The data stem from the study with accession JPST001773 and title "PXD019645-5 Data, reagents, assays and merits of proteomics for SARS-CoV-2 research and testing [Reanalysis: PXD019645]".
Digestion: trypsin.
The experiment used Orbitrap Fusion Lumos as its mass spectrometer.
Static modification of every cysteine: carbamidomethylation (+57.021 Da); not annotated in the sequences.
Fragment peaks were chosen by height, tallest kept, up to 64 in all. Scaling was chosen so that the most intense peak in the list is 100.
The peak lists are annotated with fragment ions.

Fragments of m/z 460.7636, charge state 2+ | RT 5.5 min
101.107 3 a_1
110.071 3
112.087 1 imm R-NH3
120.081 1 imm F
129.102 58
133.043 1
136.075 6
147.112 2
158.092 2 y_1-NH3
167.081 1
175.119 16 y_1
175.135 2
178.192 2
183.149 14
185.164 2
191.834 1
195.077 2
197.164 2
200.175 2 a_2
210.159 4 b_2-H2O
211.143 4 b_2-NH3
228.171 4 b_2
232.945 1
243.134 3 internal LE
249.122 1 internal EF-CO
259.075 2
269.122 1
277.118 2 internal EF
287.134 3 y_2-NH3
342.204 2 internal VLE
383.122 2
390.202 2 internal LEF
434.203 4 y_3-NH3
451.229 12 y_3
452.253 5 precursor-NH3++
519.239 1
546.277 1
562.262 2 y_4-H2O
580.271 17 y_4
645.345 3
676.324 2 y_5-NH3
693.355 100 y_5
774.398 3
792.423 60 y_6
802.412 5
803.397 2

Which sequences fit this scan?
KVLEFER (very high, 99%)

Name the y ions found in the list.
y1, y3, y4, y5 and y6.